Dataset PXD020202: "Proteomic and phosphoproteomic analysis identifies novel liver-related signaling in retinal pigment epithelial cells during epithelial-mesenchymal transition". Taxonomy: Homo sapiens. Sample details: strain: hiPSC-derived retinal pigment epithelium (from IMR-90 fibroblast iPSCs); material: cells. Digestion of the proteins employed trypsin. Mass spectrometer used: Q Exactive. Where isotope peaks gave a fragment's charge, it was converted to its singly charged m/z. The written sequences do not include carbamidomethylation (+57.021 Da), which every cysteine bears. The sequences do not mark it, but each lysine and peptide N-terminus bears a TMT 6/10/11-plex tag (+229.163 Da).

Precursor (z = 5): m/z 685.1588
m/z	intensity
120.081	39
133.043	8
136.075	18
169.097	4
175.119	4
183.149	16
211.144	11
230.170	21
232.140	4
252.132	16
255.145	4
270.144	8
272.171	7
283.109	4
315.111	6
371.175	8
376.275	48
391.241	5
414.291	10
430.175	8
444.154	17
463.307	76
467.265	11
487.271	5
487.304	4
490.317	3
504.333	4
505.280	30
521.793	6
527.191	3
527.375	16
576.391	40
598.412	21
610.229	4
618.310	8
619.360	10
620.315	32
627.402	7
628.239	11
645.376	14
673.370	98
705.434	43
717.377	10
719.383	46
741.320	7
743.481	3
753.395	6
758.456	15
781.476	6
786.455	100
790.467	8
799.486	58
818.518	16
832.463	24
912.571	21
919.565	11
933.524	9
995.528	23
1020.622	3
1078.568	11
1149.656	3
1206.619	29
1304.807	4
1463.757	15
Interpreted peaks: 376.275 [y1]; 463.307 [y2]; 576.391 [y3]; 705.434 [y4]; 818.518 [y5]; 919.565 [y6]; 1020.622 [y7]; 1149.656 [y8]; 1463.757 [y11]; 505.280 [b3]; 673.370 [b5]; 786.455 [b6]; 933.524 [b7]; 1206.619 [b10]; 487.271 [b3-H2O]; 645.376 [a5]; 758.456 [a6]; 169.097 [int PA]; 183.149 [int PI-CO]; 211.144 [int PI]; 252.132 [int TPA-H2O]; 270.144 [int TPA]; 315.111 [int PGC]; 371.175 [int CPI]; 430.175 [int PATC]; 444.154 [int PGCE]; 120.081 [imm. F]; 133.043 [imm. C(cam)]; 230.170 [tag ion]
First choice: SSTPAIFASDPATCPIIPGCETTIEISK (confidence 99%)
Mods: only the fixed ones
Calculated monoisotopic mass: 3420.7562 Da
Error: +0.4 ppm
Matched intensity: 63%
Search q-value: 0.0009
Protein: Multiple PDZ domain protein (MPDZ, O75970)
Observed mass: 3420.758 Da
Order not fixed by the main ion series: S1-T3, P4-A5, A8-D10, P11-I17, P18-C20